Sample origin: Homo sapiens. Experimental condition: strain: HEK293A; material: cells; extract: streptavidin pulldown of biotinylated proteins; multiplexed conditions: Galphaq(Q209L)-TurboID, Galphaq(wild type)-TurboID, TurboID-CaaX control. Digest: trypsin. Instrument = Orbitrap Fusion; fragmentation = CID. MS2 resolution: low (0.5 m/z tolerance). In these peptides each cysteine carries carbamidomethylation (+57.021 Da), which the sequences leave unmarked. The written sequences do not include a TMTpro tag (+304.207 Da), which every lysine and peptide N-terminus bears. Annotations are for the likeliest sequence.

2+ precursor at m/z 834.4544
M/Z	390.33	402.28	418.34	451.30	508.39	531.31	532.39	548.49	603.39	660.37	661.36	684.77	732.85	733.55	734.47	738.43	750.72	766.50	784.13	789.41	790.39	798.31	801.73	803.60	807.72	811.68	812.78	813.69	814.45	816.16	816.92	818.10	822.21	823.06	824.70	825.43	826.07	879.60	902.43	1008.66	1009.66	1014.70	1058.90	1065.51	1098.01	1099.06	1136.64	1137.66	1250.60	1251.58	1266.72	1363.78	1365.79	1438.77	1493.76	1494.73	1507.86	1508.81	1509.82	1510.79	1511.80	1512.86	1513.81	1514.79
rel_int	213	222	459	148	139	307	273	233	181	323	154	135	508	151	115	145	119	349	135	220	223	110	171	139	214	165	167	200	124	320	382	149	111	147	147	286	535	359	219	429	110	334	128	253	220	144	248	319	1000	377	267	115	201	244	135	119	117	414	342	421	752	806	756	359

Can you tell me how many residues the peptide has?
The peptide is 11 residues long.

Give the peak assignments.
m/z 402.28: y3 +VQR
m/z 531.31: y4 +E
m/z 660.37: y5 +E
m/z 789.41: y6 +E
m/z 902.43: y7 +I
m/z 1065.51: y8 +Y
m/z 1136.64: y9 +A
m/z 1250.60: y10 +N
m/z 418.34: b1 +I
m/z 532.39: b2 +N
m/z 603.39: b3 +A
m/z 766.50: b4 +Y
m/z 879.60: b5 +I
m/z 1008.66: b6 +E
m/z 1137.66: b7 +E
m/z 1266.72: b8 +E
m/z 1365.79: b9 +V
m/z 1493.76: b10 +Q
m/z 390.33: a1
m/z 738.43: a4
m/z 825.43: parent-H2O^2
m/z 661.36: y5 13C
m/z 1009.66: b6 13C
m/z 1251.58: y10 13C
m/z 1494.73: b10 13C

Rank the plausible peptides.
INAYIEEEVQR
Estimated probability: 0.99

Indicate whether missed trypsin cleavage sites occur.
None.

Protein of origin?
Kinesin-like protein KIF16B (KIF16B, Q96L93), residues 1118 to 1128.

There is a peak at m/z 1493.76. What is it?
The peak at m/z 1493.76 is assigned to b10, which represents the first 10 residues (INAYIEEEVQ), charge 1+.

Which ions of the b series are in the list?
b1, b2, b3, b4, b5, b6, b7, b8, b9 and b10.